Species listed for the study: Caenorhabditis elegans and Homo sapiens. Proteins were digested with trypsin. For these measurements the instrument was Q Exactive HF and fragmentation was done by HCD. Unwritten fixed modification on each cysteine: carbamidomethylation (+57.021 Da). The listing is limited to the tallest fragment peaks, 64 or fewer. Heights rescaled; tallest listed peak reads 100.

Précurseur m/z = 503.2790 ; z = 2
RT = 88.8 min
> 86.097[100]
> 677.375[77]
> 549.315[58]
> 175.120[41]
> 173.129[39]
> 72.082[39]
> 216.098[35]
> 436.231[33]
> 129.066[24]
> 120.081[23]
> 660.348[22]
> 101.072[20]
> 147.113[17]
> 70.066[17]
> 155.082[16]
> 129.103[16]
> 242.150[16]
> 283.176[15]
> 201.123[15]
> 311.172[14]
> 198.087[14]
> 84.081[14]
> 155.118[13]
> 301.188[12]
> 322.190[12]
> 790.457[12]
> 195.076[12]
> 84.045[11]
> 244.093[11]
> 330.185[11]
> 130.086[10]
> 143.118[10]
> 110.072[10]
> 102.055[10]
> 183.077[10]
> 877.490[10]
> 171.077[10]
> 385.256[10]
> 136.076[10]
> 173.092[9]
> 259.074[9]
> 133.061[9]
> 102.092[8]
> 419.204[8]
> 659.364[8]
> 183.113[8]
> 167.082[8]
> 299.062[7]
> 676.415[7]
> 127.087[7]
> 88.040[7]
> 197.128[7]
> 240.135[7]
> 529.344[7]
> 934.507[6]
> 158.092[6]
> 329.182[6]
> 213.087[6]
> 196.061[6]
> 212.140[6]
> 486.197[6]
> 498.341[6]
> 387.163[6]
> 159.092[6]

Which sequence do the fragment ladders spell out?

The precursor at m/z 503.2790 with charge 2+ has a neutral mass of 1004.543 Da.

The y ions, taken from the C-terminus, build up from water plus a proton (19.018):
y1 175.120: +156.102 = R
y2 322.190: +147.070 = F
y3 436.231: +114.041 = N
y4 549.315: +113.084 = L/I
y5 677.375: +128.060 = Q
y6 790.457: +113.082 = L/I
y7 877.490: +87.033 = S
y8 934.507: +57.017 = G
The whole peptide (MH+) lies 71.04 above the last y ion, matching A

Beginning at a proton (1.007), read the b ions from the N-terminus:
b(n) 129.066: +128.059 = a gap, perhaps Q, or A + G
b(n) 216.098: +87.032 = S
b(n) 329.182: +113.084 = L/I

The peptide comes out as AGSLQLNFR, calculated mass 1004.540 Da. The steps do not tell L from I, so the letters chosen there are not shown by the ladders.

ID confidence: 99%
Fragment assignments: {"Imm-Q-NH3": 84.045, "Imm-L/I": 86.097, "a2": 101.072, "Imm-F": 120.081, "b2": 129.066, "y1-NH3": 158.092, "internal-SL-CO": 173.129, "y1": 175.120, "internal-SL-H2O": 183.113, "b3-H2O": 198.087, "internal-SL": 201.123, "b3": 216.098, "internal-LQ": 242.150, "a4": 301.188, "b4-H2O": 311.172, "y2": 322.190, "b4": 329.182, "y3-NH3": 419.204, "y3": 436.231, "y4": 549.315, "y5-NH3": 660.348, "y5": 677.375, "y6": 790.457, "y7": 877.490, "y8": 934.507}